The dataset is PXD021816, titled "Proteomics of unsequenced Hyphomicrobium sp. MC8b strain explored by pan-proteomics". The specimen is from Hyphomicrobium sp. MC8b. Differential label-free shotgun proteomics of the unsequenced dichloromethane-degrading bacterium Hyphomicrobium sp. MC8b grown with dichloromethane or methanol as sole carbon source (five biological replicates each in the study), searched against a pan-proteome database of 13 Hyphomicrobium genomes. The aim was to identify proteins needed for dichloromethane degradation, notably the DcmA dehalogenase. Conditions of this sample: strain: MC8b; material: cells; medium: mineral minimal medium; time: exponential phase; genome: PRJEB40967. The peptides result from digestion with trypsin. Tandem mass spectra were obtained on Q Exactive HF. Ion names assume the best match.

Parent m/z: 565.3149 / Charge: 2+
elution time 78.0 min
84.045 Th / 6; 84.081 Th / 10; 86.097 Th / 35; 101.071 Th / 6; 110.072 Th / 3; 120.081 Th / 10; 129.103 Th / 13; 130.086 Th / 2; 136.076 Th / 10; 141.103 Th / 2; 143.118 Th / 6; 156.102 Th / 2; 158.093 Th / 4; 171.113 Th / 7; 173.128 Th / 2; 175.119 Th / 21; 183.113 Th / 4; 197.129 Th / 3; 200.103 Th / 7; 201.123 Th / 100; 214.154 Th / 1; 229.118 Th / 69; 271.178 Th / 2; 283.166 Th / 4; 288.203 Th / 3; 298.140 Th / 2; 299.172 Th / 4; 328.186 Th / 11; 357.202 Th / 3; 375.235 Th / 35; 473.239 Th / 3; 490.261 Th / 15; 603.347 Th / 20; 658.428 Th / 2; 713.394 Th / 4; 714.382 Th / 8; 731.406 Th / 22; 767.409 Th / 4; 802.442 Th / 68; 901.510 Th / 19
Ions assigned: 84.05 (imm Q-NH3); 86.10 (imm L/I); 101.07 (imm Q); 143.12 (internal VA-CO); 158.09 (y1-NH3); 171.11 (internal VA); 175.12 (y1); 200.10 (internal AQ); 201.12 (a2); 229.12 (b2); 271.18 (y2-NH3); 288.20 (y2); 299.17 (internal VAQ); 328.19 (b3); 357.20 (y6-H2O²⁺); 375.24 (y3); 473.24 (y4-NH3); 490.26 (y4); 603.35 (y5); 713.39 (y6-H2O); 714.38 (y6-NH3); 731.41 (y6); 802.44 (y7); 901.51 (y8)
Likeliest peptide: DLVAQLDSLR
Chance of being right: 99%
Could also be: none
Modified residues: none
Calculated mass: 1128.6139 Da
Intensity explained: 86%
Neutral mass: 1128.615 Da